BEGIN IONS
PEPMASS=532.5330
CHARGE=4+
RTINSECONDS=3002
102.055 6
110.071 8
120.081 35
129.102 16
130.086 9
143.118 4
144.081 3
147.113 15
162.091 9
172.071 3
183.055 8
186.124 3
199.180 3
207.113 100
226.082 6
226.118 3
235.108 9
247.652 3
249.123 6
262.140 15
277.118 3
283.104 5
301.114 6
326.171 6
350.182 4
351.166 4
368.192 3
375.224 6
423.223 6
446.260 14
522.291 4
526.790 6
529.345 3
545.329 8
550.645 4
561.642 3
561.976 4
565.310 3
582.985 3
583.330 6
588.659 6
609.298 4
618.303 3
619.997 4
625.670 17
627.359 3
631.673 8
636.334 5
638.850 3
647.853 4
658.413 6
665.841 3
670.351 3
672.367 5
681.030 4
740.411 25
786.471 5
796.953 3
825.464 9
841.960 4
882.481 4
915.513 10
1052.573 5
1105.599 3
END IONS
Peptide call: SFENGIGKELHEQLVALDK
Match confidence: secure, 99%
Modified residues: none
Formula: C94H151N25O31
Calculated mass: 2126.1008 Da
Source protein: Carnitine O-palmitoyltransferase 2, mitochondrial (CPT2, P23786)
Protein positions: 86-104
Neutral mass: 2126.103 Da
Residues whose order the peaks leave open: S1-F2, G7-K8
Explained peaks: a2 (207.113), Imm-F (120.081), y13++ (740.411), y1-H2O (129.102), y2 (262.140), y1 (147.113), y4 (446.260), y8 (915.513), b2 (235.108), y1-NH3 (130.086), y15++ (825.464), y17+++ (631.673), Imm-H (110.071), y5 (545.329), y3 (375.224), internal FE-CO (249.123), internal ENG (301.114), y9++ (526.790), y6 (658.413), y10++ (583.330), Imm-E (102.055), y16+++ (588.659), y7 (786.471), y9 (1052.573), internal ENG-H2O (283.104), y15+++ (550.645), y16++ (882.481), y11++ (647.853), internal FE (277.118), internal NG (172.071), internal GK (186.124), y14++ (796.953), y11-H2O++ (638.850)

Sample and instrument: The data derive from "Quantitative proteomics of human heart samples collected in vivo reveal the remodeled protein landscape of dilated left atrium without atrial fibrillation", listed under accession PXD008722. The specimen is from Homo sapiens. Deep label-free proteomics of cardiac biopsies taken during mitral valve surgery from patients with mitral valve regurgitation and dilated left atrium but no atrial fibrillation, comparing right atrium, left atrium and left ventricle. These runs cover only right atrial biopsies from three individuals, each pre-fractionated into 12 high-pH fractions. Experimental condition: material: right atrium biopsy; clinical group: mitral valve regurgitation; fraction: 7. Protein cleavage by trypsin. Measured on Q Exactive (HCD).